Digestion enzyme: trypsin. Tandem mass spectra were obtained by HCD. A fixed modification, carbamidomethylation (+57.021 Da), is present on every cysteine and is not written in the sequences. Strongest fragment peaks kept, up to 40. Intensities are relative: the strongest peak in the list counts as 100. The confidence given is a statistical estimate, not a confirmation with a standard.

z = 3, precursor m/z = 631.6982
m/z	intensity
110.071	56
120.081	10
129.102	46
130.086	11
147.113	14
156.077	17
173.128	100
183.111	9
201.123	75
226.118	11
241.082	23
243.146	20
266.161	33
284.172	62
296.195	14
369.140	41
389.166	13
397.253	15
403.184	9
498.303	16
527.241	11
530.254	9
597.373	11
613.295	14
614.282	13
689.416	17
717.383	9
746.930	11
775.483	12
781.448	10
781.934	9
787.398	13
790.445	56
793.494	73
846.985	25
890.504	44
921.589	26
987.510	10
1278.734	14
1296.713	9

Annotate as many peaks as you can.
173.128 -> a2; 201.123 -> b2; 793.494 -> y7; 284.172 -> y2; 790.445 -> y14^2+; 110.071 -> imm(H); 129.102 -> y1-H2O; 890.504 -> y16^2+; 266.161 -> y2-H2O; 921.589 -> y8; 846.985 -> y15^2+; 243.146 -> internal NK; 689.416 -> y12^2+; 498.303 -> y4; 397.253 -> y3; 296.195 -> b3-H2O; 147.113 -> y1; 775.483 -> y7-H2O; 597.373 -> y5; 130.086 -> y1-NH3; 746.930 -> y13^2+; 781.934 -> y14-NH3^2+; 1296.713 -> b12; 183.111 -> b2-H2O; 403.184 -> internal SISD

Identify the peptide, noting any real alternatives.
ISISDVDNKKPVVTIHK (0.99)